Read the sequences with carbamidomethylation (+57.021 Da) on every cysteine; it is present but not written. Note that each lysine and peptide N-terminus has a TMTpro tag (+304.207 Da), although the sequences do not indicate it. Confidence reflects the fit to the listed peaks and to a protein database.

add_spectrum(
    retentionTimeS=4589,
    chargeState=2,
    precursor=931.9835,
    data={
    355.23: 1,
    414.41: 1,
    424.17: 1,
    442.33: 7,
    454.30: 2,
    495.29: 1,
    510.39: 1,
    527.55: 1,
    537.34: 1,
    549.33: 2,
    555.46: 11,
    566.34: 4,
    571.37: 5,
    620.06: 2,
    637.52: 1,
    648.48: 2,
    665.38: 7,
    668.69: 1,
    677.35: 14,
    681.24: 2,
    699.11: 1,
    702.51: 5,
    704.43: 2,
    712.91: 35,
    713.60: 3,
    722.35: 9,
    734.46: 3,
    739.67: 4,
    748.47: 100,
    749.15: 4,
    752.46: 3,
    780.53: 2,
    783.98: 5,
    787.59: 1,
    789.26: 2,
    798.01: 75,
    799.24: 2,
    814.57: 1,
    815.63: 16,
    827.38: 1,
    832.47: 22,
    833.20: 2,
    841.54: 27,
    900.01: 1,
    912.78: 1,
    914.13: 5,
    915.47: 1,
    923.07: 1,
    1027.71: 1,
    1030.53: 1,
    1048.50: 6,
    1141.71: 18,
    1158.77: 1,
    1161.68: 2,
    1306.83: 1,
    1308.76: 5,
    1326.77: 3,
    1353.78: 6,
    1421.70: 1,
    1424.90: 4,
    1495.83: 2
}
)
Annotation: {"y7": 722.35, "y10": 1048.50, "y12": 1308.76, "b1": 442.33, "b2": 555.46, "b3": 702.51, "b4": 815.63, "b7": 1141.71, "b7^2": 571.37, "b9": 1353.78, "b9^2": 677.35, "b10": 1424.90, "b10^2": 712.91, "b11": 1495.83, "b11^2": 748.47, "b12^2": 798.01, "b13^2": 841.54, "b13-18^2": 832.47}
Leading candidate: HIFIDPNPDAAVSY
How sure: firm, 99%
Not ruled out: -
Modifications: only the fixed ones | Molecular formula: C80[13C]7H128N18[15N]2O25 | Theoretical neutral mass: 1861.9535 Da | Intensity explained: 80% | Backbone bonds with an ion: 10 of 13 | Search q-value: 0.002 | Observed mass: 1861.952 Da | Order taken from the database: D5-N7, P8-D9

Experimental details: Sample from Streptomyces venezuelae. Conditions of this sample: strain: NRRL B-65442; material: mycelium from agar colonies; time: 5 days; mixed channels: wild type and mtrA deletion, each on MYM agar and R2YE agar; genome: NZ_CP018074.1. Proteins were cut into peptides with trypsin. Instrument: Orbitrap Eclipse (fragmentation by CID). Fragment masses are of low resolution, good to about 0.5 m/z.